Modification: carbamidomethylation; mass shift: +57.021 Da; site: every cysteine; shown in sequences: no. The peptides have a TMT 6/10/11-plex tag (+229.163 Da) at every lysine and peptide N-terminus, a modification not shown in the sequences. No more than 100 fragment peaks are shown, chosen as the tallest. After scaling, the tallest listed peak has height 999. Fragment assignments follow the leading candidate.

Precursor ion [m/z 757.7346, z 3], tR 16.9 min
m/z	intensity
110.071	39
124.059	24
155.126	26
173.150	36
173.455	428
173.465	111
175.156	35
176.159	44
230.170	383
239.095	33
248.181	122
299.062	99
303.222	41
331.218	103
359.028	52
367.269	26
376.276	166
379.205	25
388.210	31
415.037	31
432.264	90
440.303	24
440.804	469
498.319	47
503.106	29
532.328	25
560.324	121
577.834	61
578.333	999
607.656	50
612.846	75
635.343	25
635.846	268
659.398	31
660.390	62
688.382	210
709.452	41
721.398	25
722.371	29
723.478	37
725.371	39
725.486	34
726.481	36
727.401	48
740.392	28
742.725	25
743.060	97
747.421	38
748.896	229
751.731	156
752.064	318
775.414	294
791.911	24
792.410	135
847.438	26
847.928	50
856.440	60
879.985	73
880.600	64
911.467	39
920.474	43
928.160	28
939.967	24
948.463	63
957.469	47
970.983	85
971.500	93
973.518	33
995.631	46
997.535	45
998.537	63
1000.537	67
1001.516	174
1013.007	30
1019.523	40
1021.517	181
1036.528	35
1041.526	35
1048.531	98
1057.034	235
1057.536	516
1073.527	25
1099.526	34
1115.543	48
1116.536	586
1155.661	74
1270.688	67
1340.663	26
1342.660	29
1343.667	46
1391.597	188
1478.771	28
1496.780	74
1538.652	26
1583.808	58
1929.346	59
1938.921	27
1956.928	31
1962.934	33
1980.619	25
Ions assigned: 578.333 -> y5++; 1116.536 -> b8; 440.804 -> y3++; 230.170 -> intact tag; 752.064 -> precursor-NH3+++; 775.414 -> b5; 635.846 -> y6++; 748.896 -> y8++; 688.382 -> b4; 1391.597 -> b10; 1001.516 -> b7; 376.276 -> y1; 751.731 -> precursor-H2O+++; 792.410 -> y9++; 560.324 -> b3; 331.218 -> b1; 432.264 -> b2; 1496.780 -> y8; 1155.661 -> y5; 1270.688 -> y6; 880.600 -> y3; 948.463 -> b12++; 660.390 -> a4; 856.440 -> y10++; 1583.808 -> y9; 847.928 -> y10-NH3++; 498.319 -> y4++; 995.631 -> y4; 920.474 -> y11++; 303.222 -> a1; 911.467 -> y11-H2O++; 747.421 -> a5; 973.518 -> a7; 1478.771 -> y8-H2O; 1538.652 -> b11; 847.438 -> y10-H2O++; 367.269 -> y2++; 532.328 -> a3
Shortlist:
- TTQQSPEDCDFKK - very strong, 99%
Modified residues: only the fixed ones
Formula: C89[13C]12H162N21[15N]3O32S
Monoisotopic mass: 2270.1821 Da
Error: -0.1 ppm
Intensity explained: 60%
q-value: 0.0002
Precursor neutral mass: 2270.182 Da
Residues whose order the peaks leave open: P6-E7

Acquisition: Sample species: Homo sapiens. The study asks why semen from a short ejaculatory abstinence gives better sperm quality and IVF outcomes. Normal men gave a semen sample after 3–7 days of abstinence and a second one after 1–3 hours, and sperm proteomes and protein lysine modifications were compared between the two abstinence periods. Experimental condition: material: sperm from semen; clinical group: normal. Digestion of the proteins employed trypsin. Run on Orbitrap Fusion, fragmented with HCD.